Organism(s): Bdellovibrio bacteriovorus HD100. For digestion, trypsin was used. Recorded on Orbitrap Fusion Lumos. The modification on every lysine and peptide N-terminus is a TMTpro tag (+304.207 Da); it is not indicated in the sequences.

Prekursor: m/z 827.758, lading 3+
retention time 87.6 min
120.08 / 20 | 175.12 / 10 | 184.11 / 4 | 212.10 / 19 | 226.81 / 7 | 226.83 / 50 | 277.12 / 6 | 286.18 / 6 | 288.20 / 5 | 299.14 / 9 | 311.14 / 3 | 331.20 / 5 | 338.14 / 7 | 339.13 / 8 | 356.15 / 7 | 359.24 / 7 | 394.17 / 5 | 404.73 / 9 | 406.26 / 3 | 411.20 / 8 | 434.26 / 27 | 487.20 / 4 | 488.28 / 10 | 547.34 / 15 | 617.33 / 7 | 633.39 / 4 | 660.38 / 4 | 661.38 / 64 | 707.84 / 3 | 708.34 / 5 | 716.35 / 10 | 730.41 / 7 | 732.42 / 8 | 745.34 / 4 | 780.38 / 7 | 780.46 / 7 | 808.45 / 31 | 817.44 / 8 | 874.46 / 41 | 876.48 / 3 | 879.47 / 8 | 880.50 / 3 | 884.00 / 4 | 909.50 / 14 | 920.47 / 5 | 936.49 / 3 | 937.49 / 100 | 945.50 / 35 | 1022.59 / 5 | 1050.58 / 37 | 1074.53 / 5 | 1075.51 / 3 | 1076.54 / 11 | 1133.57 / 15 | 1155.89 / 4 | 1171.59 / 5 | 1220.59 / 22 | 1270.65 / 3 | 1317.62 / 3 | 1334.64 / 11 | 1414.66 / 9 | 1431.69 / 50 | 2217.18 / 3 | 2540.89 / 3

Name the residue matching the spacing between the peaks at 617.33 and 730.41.
Difference 113.08, in line with leucine or isoleucine (L/I) (residue mass 113.08).

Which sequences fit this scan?
#1 ELNFEIPNSGMAGSLEEALR (confidence 99%)

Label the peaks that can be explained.
mz,ion
120.08,immonium F
175.12,y1
184.11,int. PN-28
212.10,int. PN
277.12,int. FE
288.20,y2
299.14,int. PNS
359.24,y3
406.26,a1
434.26,b1
487.20,int. PNSGM
488.28,y4
547.34,b2
617.33,y5
633.39,a3
661.38,b3
707.84,y14-17^2
716.35,y14^2
730.41,y6
780.46,a4
808.45,b4
817.44,y7
874.46,y8
909.50,a5
920.47,b5-17
937.49,b5
945.50,y9
1022.59,a6
1050.58,b6
1076.54,y10
1133.57,y11
1220.59,y12
1317.62,y13-17
1334.64,y13
1414.66,y14-17
1431.69,y14

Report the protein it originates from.
Carbamoyl-phosphate synthase (carB, Q6MPJ5), residues 672 to 691.

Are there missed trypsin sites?
No site was missed.

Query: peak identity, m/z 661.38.
The m/z 661.38 peak is b3, meaning the first 3 residues (ELN), charge 1+.